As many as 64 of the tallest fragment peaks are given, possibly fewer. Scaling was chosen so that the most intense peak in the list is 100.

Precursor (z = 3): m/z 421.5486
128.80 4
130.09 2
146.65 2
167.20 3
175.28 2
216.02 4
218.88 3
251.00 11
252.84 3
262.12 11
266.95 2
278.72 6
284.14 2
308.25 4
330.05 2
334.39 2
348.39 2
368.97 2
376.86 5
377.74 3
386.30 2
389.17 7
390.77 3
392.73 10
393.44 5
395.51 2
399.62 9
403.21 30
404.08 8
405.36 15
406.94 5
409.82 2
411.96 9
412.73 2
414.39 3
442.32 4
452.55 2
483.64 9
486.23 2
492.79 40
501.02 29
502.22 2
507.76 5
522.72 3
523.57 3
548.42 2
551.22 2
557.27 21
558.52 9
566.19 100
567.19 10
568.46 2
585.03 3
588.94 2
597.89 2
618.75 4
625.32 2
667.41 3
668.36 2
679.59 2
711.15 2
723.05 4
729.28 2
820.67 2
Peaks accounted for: 262.12: y2+ +DK | 390.77: y6++ | 492.79: y8++ +GF | 566.19: y9++ +F | 501.02: b8++ | 483.64: y8-H2O++ | 557.27: y9-H2O++ | 251.00: a2+
Top hit: MFGFFKKDDK
Estimated confidence: 99%
Mods: none
Formula: C60H87N13O15S
Matched intensity: 48%
Bonds covered: 4 of 9
Measured neutral mass: 1261.624 Da
Stretches of unproven order: G3-F4, F5-D8, D9-K10

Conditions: The sample analysed here came from Trichococcus patagoniensis. Sample details: strain: DSM 18806T; material: cells; treatment: growth at 0 °C; extract: French press lysate, in-gel tryptic digest; fraction: gel slice d. Digest: trypsin. The mass spectrometer used was LTQ Orbitrap, with CID as the fragmentation method. Expect fragment mass errors of up to 0.5 m/z.